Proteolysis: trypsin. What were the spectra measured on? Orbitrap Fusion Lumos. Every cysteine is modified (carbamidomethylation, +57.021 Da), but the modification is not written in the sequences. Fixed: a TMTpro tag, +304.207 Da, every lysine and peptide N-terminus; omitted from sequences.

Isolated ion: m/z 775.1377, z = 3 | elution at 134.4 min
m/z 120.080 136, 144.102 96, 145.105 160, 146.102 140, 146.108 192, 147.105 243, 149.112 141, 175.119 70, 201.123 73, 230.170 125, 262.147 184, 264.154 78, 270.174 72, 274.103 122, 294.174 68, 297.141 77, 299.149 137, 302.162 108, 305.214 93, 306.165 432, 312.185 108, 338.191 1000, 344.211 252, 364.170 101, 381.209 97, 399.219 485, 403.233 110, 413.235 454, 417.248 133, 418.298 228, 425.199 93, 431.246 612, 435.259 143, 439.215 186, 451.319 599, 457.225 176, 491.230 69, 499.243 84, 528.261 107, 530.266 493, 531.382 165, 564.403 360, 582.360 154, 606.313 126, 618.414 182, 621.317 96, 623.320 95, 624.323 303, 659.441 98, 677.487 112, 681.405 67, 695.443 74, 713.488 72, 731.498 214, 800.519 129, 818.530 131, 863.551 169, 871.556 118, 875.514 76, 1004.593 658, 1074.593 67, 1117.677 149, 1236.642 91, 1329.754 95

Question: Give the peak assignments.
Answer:
274.103  int. SAD
305.214  whole tag
418.298  b1
451.319  y1
531.382  b2
564.403  y2
618.414  b3
677.487  y3
713.488  b4-H2O
731.498  b4
800.519  b5-H2O
818.530  b5
863.551  y5
871.556  b6-H2O
1004.593  b7
1117.677  b8
1329.754  b10-H2O

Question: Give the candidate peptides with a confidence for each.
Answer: ILSISADIETIGEILK
Est. probability: 0.99

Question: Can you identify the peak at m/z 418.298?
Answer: m/z 418.298 is due to b1, that is, the first residue (I), charge 1+.

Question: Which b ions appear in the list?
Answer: b1, b2, b3, b4, b5, b7 and b8.

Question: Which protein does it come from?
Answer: Heterogeneous nuclear ribonucleoprotein K (Hnrnpk, P61979), residues 87 to 102.